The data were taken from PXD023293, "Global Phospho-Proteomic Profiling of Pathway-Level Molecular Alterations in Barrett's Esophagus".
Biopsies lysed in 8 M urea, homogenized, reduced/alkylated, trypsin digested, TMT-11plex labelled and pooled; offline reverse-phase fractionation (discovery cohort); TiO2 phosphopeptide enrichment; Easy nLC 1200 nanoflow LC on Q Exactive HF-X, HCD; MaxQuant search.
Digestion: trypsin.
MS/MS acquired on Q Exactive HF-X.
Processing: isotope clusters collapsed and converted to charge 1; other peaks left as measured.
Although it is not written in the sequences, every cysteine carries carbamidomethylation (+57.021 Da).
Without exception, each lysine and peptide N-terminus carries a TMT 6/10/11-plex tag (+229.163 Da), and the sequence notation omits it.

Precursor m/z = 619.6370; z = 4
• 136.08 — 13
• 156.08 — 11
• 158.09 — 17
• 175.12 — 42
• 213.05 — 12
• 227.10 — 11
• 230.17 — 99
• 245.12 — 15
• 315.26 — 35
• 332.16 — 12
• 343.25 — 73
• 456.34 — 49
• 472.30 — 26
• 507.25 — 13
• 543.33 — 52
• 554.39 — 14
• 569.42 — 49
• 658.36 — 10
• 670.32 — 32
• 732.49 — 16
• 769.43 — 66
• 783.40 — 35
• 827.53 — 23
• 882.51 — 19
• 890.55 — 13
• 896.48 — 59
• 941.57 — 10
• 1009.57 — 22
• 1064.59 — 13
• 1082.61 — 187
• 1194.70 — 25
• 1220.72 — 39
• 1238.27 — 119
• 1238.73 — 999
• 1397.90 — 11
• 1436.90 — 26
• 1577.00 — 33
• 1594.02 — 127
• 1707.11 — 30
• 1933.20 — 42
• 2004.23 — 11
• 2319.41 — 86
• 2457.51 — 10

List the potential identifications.
LEAPELPVKVNPTKPR
Match probability: 99%
Runners-up: none

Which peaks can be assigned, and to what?
mz,ion
175.12,y1
827.53,y5
941.57,y6
1397.90,y8
1594.02,y10
1707.11,y11
1933.20,y13
2004.23,y14
343.25,b1
472.30,b2
543.33,b3
769.43,b5
882.51,b6
158.09,y1-NH3
1577.00,y10-NH3
315.26,a1
1238.27,p++
554.39,int PVK
230.17,tag ion